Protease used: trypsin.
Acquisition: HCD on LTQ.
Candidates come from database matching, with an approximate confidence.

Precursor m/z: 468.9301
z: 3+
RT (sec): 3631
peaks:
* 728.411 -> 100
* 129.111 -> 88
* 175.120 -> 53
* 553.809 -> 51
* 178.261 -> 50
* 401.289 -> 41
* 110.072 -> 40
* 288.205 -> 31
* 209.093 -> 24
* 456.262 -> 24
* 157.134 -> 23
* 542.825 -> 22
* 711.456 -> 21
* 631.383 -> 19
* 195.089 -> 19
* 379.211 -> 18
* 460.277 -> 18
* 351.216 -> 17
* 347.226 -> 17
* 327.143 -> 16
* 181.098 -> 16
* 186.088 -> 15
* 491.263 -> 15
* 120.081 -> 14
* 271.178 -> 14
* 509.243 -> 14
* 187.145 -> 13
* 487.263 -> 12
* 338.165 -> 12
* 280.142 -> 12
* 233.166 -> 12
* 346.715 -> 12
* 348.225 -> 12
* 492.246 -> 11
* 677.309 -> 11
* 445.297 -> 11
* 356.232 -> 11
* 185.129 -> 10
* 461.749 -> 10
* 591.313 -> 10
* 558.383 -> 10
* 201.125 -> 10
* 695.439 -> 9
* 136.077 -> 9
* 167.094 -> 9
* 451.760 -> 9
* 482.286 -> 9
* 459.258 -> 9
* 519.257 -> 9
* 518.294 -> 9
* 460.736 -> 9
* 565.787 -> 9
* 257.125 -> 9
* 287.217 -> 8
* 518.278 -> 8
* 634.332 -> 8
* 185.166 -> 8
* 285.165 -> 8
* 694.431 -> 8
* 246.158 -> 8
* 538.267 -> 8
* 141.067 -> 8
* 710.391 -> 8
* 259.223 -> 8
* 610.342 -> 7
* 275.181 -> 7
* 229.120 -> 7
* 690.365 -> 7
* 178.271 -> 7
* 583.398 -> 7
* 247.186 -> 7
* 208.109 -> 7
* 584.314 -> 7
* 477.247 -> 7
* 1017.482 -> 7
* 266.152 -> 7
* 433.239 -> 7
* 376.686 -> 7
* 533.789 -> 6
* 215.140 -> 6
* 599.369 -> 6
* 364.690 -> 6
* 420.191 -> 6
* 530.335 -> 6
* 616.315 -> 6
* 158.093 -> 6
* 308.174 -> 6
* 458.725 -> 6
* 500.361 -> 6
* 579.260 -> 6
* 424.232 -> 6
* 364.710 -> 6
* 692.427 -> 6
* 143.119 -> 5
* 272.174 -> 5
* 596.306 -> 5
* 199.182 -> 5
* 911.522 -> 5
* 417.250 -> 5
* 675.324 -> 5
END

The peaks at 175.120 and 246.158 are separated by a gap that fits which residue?
The distance between the peaks is 71.038, which fits the residue mass of alanine (A), 71.037.

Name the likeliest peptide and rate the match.
GGAIAIGHPIGASGAR
Estimated confidence: 99%
Runners-up: none found

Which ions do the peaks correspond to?
  110.072 Imm-H
  158.093 a3
  175.120 y1
  186.088 b3
  246.158 y2
  308.174 IGH internal
  364.710 y8^2+
  379.211 AIGH internal
  424.232 y9-H2O^2+
  433.239 y9^2+
  461.749 y10^2+
  518.278 y6
  518.294 y11^2+
  553.809 y12^2+
  710.391 y8-H2O
  728.411 y8

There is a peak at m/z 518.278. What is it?
Peak at m/z 518.278, assigned y6: the last 6 residues (GASGAR), charge 1+.

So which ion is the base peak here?
Ion: y8. m/z: 728.411. Corresponds to the last 8 residues (PIGASGAR), charge 1+.

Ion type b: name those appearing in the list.
b3.